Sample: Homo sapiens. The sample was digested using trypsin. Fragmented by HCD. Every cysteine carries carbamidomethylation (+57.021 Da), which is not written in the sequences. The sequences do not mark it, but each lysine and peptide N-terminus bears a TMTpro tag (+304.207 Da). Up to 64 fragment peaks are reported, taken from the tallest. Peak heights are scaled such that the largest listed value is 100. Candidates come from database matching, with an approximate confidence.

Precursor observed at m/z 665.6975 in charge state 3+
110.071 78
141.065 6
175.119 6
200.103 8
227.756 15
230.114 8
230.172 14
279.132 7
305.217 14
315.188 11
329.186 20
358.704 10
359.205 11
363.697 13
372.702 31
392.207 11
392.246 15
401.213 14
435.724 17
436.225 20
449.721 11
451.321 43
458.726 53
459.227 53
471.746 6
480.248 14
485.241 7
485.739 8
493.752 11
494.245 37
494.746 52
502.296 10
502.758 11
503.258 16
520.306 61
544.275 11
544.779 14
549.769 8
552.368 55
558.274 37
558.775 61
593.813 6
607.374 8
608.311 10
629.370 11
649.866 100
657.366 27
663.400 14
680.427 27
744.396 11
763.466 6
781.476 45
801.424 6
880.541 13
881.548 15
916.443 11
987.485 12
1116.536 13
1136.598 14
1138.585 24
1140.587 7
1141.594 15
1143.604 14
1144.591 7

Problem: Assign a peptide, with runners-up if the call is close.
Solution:
#1 SQHSGN[Deamidated]AQVTQTK: 99%

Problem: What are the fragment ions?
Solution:
  110.071 immonium H
  200.103 int AQ
  230.114 int TQ
  305.217 cleaved tag
  329.186 b(3)(2+)
  363.697 b(4)-18(2+)
  372.702 b(4)(2+)
  392.207 b(5)-18(2+)
  392.246 b(1)
  401.213 b(5)(2+)
  449.721 b(6)-18(2+)
  451.321 y(1)
  458.726 b(6)(2+)
  459.227 b(6)(2+)+i
  485.241 b(7)-18(2+)
  485.739 b(7)-18(2+)+i
  494.245 b(7)(2+)
  502.296 b(2)-18
  520.306 b(2)
  552.368 y(2)
  558.274 b(8)(2+)
  629.370 a(3)
  657.366 b(3)
  663.400 y(3)-17
  680.427 y(3)
  744.396 b(4)
  763.466 y(4)-18
  781.476 y(4)
  801.424 b(5)
  880.541 y(5)
  916.443 b(6)
  987.485 b(7)

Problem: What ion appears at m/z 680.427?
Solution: m/z 680.427 is y(3): the last 3 residues (QTK), charge 1+.

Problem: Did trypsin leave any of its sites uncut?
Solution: None.

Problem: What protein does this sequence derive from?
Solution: ATP-dependent RNA helicase DDX1 (DDX1, Q92499), residues 269 to 281.